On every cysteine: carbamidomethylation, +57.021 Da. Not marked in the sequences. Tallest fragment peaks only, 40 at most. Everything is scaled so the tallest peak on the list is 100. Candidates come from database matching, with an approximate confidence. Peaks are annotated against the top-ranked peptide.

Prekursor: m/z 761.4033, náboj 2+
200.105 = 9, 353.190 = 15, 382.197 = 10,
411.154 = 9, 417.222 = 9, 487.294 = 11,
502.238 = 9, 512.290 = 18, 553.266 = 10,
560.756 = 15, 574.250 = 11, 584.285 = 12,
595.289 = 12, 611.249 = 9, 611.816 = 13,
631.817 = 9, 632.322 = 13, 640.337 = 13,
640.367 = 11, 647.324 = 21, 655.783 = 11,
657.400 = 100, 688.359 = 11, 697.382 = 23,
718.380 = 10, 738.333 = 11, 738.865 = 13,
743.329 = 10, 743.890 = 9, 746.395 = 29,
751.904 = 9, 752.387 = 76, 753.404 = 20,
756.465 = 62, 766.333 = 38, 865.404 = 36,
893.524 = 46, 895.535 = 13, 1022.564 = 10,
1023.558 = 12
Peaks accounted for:
487.294: y4
657.400: y6 +AV
756.465: y7 +V
893.524: y8 +H
1022.564: y9 +E
640.337: y11^2+ +QE
766.333: b6
865.404: b7 +V
640.367: y6-NH3
631.817: y11-NH3^2+
688.359: y12-NH3^2+
738.333: a6
752.387: p-H2O^2+
632.322: y11-NH3^2+ 13C
1023.558: y9 13C
Candidate: (ac)-SLQEEHVAVAQLR
Assignment confidence: strong, 85%
Modifications: acetylation on the N-terminus | Formula: C65H108N20O22 | Monoisotopic mass: 1520.7947 Da | Error: -1.7 ppm | Explained intensity: 58% | Observed mass: 1520.792 Da | Order taken from the database: S1-L2, Q3-E4, A8-V9, A10-R13

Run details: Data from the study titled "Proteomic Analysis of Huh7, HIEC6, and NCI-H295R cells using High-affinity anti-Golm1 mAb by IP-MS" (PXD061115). This one is from Homo sapiens. Sample conditions: strain: HIEC-6; treatment: control IgG pull-down; extract: immunoprecipitation. Peptides were produced with trypsin as the protease. Acquired on Bruker Daltonics timsTOF series.